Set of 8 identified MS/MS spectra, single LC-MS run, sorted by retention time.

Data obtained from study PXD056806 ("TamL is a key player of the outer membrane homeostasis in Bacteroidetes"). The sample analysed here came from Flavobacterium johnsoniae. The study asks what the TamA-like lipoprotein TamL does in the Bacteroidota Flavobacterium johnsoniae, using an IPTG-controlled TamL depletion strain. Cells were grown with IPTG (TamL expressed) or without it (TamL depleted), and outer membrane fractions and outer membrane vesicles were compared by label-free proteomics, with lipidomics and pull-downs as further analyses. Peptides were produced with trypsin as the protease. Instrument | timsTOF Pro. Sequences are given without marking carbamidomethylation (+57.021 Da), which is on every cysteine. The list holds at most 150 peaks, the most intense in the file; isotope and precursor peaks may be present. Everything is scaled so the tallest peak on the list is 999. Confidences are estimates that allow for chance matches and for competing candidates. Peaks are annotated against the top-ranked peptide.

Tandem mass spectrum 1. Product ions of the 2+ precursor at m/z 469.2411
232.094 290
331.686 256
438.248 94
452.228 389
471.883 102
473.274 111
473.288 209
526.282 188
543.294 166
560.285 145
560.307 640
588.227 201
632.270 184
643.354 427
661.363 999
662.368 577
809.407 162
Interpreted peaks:
m/z 473.288: y4
m/z 560.307: y5 +S
m/z 661.363: y6 +T
m/z 543.294: y5-17
m/z 643.354: y6-18
m/z 632.270: b6-18
m/z 662.368: y6 isotope
Plausible peptides:
- EFTSNAIR: strong, 90%
Protein: Trigger factor (SAMN05444388_101211, A0A1M5G1I2) | Position in protein: 364-371 | Taxon: Flavobacterium johnsoniae

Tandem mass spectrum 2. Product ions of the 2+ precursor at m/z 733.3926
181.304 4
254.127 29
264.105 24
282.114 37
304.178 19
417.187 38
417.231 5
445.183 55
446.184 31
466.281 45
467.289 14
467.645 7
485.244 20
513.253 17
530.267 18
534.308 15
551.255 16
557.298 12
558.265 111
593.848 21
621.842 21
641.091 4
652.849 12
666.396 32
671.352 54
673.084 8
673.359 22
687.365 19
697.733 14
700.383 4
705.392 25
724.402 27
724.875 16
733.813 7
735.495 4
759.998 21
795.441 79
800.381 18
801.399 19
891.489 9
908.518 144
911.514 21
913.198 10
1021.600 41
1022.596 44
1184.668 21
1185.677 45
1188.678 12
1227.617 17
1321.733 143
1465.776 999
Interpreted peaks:
m/z 466.281: y3 +YKR
m/z 666.396: y5 +TV
m/z 795.441: y6 +E
m/z 908.518: y7 +I
m/z 1021.600: y8 +L
m/z 1184.668: y9 +Y
m/z 1321.733: y10 +H
m/z 445.183: b4
m/z 558.265: b5 +L
m/z 671.352: b6 +I
m/z 800.381: b7 +E
m/z 891.489: y7-17
m/z 652.849: y10-17^2
m/z 264.105: b3-18
m/z 254.127: a3
m/z 417.187: a4
m/z 724.402: prec-18^2
m/z 724.875: prec-17^2
m/z 1465.776: prec
m/z 446.184: b4 isotope
m/z 467.289: y3 isotope
m/z 1022.596: y8 isotope
Plausible peptides:
- GSHYLIETVYKR: very strong, 99%

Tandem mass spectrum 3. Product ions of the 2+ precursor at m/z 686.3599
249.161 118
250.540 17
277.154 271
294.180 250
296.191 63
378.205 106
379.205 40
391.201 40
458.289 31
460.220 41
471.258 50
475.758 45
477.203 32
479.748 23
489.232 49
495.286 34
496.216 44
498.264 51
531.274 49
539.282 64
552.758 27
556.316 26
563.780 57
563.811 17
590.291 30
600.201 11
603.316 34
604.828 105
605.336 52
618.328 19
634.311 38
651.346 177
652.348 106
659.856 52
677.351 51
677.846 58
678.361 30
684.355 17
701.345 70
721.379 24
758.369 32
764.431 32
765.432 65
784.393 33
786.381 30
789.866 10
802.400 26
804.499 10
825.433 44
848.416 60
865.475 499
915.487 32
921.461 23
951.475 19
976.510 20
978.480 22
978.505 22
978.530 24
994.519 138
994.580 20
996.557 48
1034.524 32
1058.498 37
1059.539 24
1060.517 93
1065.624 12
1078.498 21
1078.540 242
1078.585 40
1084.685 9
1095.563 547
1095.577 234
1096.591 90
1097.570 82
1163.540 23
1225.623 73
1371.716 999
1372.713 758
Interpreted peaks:
m/z 294.180: y2 +FK
m/z 651.346: y5 +NKD
m/z 764.431: y6 +L
m/z 865.475: y7 +T
m/z 994.519: y8 +E
m/z 1095.563: y9 +T
m/z 604.828: y10^2 +I
m/z 277.154: b2 +YI
m/z 378.205: b3 +T
m/z 721.379: b6 +ETL
m/z 1078.540: b9 +NKD
m/z 391.201: y3-18
m/z 634.311: y5-17
m/z 976.510: y8-18
m/z 539.282: y9-18^2
m/z 489.232: b4-18
m/z 1060.517: b9-18
m/z 249.161: a2
m/z 677.351: prec-18^2
m/z 677.846: prec-17^2
m/z 1371.716: prec
m/z 471.258: LNKD internal
m/z 379.205: b3 isotope
m/z 652.348: y5 isotope
m/z 1372.713: prec isotope
Plausible peptides:
- YITETLNKDFK: very strong, 99%
Protein: DUF490 domain-containing protein (BKM63_22150, A0A1J7BLV0) | Position in protein: 13-23 | Taxon: Flavobacterium johnsoniae

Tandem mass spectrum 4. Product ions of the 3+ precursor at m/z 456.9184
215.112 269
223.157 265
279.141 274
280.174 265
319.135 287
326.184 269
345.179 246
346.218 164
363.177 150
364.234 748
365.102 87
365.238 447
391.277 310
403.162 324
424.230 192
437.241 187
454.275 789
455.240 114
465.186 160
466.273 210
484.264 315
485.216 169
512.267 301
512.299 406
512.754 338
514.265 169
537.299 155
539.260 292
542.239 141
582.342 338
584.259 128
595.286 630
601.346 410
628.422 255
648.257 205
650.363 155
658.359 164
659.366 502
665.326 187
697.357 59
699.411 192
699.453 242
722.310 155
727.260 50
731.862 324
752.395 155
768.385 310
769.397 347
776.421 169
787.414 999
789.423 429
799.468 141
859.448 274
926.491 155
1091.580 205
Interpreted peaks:
m/z 454.275: y4
m/z 601.346: y5 +F
m/z 658.359: y6 +G
m/z 787.414: y7 +E
m/z 364.234: b3 +HII
m/z 582.342: b5 +FA
m/z 769.397: y7-18
m/z 346.218: b3-18
m/z 223.157: a2
m/z 455.240: FGLH internal
Plausible peptides:
- HIIFAEGFGLHK: strong, 90%

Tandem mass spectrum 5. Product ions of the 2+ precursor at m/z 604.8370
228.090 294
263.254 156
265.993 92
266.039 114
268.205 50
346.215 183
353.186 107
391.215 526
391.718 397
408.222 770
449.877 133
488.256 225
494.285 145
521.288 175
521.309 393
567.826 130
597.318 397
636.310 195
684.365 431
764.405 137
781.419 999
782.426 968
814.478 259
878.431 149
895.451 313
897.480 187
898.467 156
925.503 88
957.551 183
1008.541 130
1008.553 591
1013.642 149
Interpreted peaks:
m/z 408.222: y3 +FNK
m/z 521.309: y4 +L
m/z 684.365: y5 +Y
m/z 781.419: y6 +P
m/z 391.215: y6^2
m/z 895.451: y7 +N
m/z 1008.553: y8 +L
m/z 764.405: y6-17
m/z 878.431: y7-17
m/z 391.718: y6^2 isotope
m/z 782.426: y6 isotope
Plausible peptides:
- SILNPYLFNK: very strong, 99%
Protein: Restriction endonuclease type IV Mrr domain-containing protein (Fjoh_3574, A5FDZ1) | Position in protein: 324-333 | Taxon: Flavobacterium johnsoniae

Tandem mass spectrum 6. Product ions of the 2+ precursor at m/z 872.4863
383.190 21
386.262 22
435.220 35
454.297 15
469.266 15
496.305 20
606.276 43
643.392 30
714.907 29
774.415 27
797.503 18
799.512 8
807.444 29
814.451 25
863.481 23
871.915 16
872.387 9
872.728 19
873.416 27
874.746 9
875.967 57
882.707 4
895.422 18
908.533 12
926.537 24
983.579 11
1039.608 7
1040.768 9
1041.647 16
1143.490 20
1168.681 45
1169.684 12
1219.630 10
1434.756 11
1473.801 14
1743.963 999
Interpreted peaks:
m/z 797.503: y7
m/z 926.537: y8 +E
m/z 1039.608: y9 +L
m/z 1168.681: y10 +E
m/z 714.907: y12^2 +FI
m/z 908.533: y8-18
m/z 814.451: y14-17^2
m/z 863.481: prec-18^2
m/z 1743.963: prec
m/z 1169.684: y10 isotope
Plausible peptides:
- VTDFIELEKNGIIPR: strong, 90%
Protein: Outer membrane protein TolC (SAMN05444388_102476, A0A1M5JCZ8) | Position in protein: 173-187 | Taxon: Flavobacterium johnsoniae

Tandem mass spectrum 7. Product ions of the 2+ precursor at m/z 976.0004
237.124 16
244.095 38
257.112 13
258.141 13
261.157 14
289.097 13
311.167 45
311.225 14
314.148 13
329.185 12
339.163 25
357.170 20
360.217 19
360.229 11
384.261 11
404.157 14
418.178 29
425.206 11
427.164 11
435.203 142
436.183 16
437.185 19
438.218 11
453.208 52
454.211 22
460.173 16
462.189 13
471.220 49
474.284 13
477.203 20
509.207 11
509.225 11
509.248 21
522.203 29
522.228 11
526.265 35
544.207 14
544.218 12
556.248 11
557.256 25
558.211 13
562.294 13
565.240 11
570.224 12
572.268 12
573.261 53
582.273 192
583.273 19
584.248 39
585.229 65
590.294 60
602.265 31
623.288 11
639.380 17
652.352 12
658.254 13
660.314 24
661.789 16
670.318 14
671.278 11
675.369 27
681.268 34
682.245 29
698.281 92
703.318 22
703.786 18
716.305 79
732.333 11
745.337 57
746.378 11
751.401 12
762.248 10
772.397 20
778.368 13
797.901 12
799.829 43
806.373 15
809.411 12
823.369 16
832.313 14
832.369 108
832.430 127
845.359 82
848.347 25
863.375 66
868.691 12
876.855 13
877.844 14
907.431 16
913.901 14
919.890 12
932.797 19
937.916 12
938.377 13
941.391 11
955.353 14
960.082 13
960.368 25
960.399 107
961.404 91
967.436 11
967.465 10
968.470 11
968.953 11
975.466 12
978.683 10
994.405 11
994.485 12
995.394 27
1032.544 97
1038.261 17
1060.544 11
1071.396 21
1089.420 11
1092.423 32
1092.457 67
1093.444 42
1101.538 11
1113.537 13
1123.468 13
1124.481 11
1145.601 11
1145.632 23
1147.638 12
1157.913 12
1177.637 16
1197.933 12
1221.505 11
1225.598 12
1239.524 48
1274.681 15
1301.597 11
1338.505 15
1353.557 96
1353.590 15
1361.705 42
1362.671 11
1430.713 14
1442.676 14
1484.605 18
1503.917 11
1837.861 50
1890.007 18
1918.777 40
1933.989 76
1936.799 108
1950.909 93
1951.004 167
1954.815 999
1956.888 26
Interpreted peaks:
m/z 261.157: y3 +GGK
m/z 360.229: y4 +V
m/z 832.430: y8
m/z 1032.544: y10 +SL
m/z 1145.632: y11 +I
m/z 1274.681: y12 +E
m/z 1361.705: y13 +S
m/z 477.203: b4
m/z 590.294: b5 +I
m/z 806.373: b7 +SE
m/z 573.261: b5-17
m/z 1101.538: b10-18
m/z 778.368: a7
m/z 1951.004: prec
Plausible peptides:
- TNFNISEISLGTWQVGGK: strong, 90%

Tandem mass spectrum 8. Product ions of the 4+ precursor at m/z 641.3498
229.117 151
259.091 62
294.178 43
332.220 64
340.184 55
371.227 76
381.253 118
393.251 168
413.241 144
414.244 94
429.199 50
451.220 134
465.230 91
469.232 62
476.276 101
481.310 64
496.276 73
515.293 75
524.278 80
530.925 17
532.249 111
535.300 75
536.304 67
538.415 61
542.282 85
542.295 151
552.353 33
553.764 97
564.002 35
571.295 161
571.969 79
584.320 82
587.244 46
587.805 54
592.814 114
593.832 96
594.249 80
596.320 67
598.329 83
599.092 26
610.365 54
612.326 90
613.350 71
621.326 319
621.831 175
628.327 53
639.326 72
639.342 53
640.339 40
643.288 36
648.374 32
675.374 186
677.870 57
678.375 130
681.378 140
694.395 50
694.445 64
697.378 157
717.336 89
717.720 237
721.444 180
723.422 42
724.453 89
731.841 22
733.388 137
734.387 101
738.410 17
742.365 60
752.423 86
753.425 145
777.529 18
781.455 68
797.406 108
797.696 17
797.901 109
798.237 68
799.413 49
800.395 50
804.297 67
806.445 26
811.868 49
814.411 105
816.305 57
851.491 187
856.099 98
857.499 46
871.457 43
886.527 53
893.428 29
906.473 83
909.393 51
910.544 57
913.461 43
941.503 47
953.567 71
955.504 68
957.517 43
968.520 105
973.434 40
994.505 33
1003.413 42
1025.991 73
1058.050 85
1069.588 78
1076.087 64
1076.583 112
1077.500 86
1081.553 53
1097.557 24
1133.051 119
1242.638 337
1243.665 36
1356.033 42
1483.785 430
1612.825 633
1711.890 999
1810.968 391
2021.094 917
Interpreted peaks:
m/z 1069.588: y9
m/z 535.300: y9^2
m/z 592.814: y10^2 +D
m/z 621.326: y11^2 +G
m/z 677.870: y12^2 +L
m/z 1483.785: y13 +E
m/z 1612.825: y14 +E
m/z 1711.890: y15 +V
m/z 571.295: y15^3
m/z 1810.968: y16 +V
m/z 2021.094: y18 +PL
m/z 413.241: b4
m/z 542.282: b5 +E
m/z 639.342: b6 +P
m/z 752.423: b7 +L
m/z 851.491: b8 +V
m/z 612.326: y11-18^2
m/z 733.388: y13-18^2
m/z 524.278: b5-18
m/z 229.117: VE internal
m/z 259.091: EE internal
m/z 340.184: LEP internal
m/z 371.227: KEL internal
m/z 429.199: EELG internal
m/z 469.232: ELEP internal
m/z 621.831: y11^2 isotope
m/z 640.339: b6 isotope
Plausible peptides:
- AVELEPLVVEELGDYGKELFGKK: very strong, 99%
Protein: Tetratricopeptide repeat-containing protein (SAMN05444388_1117, A0A1M5T6F1) | Position in protein: 375-397 | Taxon: Flavobacterium johnsoniae